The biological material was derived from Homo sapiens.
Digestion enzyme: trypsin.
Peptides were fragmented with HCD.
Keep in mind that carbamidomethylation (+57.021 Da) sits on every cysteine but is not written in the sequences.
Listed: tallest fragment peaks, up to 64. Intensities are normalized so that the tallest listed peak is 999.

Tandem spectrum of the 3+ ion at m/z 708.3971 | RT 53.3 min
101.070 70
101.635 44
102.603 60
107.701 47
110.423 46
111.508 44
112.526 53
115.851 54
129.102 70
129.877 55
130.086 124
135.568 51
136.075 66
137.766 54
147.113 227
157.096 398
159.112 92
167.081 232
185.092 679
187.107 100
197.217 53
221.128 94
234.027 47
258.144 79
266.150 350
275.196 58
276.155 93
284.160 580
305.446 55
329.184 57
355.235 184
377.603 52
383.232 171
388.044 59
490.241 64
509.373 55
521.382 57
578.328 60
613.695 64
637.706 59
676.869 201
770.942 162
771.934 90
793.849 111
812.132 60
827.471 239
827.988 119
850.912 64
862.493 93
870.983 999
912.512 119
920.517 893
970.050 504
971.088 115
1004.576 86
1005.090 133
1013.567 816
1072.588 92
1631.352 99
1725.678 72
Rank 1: PSVVSLQNLIVRDIANQEK (fairly confident, 90%)
Modified residues: none | Chemical formula: C92H159N27O30 | Intensity explained: 70% | Cleavages seen: 7 of 18 | Source protein: Rho guanine nucleotide exchange factor 2 (ARHGEF2, Q92974) | Protein positions: 518-536 | Species: Homo sapiens | Residues whose order the peaks leave open: L6-Q17
Peak annotations:
101.070 70 imm Q
101.635 44 ?
102.603 60 ?
107.701 47 ?
110.423 46 ?
111.508 44 ?
112.526 53 ?
115.851 54 ?
129.102 70 y1-H2O
129.877 55 ?
130.086 124 y1-NH3
135.568 51 ?
136.075 66 ?
137.766 54 ?
147.113 227 y1
157.096 398 a2
159.112 92 int(SV-CO)
167.081 232 b2-H2O
185.092 679 b2
187.107 100 int(SV)
197.217 53 ?
221.128 94 ?
234.027 47 ?
258.144 79 y2-H2O
266.150 350 b3-H2O
275.196 58 ?
276.155 93 y2
284.160 580 b3
305.446 55 ?
329.184 57 int(SLQ)
355.235 184 a4
377.603 52 ?
383.232 171 b4
388.044 59 ?
490.241 64 ?
509.373 55 ?
521.382 57 ?
578.328 60 ?
613.695 64 ?
637.706 59 ?
676.869 201 ?
770.942 162 ?
771.934 90 ?
793.849 111 ?
812.132 60 ?
827.471 239 y14²⁺
827.988 119 ?
850.912 64 ?
862.493 93 ?
870.983 999 y15²⁺
912.512 119 ?
920.517 893 y16²⁺
970.050 504 y17²⁺
971.088 115 ?
1004.576 86 ?
1005.090 133 ?
1013.567 816 y18²⁺
1072.588 92 ?
1631.352 99 ?
1725.678 72 ?